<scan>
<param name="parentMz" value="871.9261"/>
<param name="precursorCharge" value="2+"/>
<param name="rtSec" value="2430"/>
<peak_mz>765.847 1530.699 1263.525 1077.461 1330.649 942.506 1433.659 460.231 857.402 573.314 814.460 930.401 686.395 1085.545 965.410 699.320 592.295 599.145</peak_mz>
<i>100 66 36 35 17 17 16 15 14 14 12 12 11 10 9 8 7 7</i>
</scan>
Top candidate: VIPGLGEFGDRYFGTD
P(correct): 90%
Also possible: none in contention
Mods: none
Theoretical neutral mass: 1741.8312 Da
Share of listed intensity explained: 65%
Bond coverage: 5 of 15
Neutral mass: 1741.838 Da
Cleavage: one end was not made by the enzyme
Order taken from the database: V1-I2, G4-L5, G6-E7, G9-D16
Interpreted peaks:
765.847 → y14^2
930.401 → y8
1077.461 → y9
1263.525 → y11
1433.659 → y13
1530.699 → y14

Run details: In terms of species, the sample is from Arabidopsis thaliana. Proteins were subjected to digestion with trypsin. The measurements were made on Q Exactive.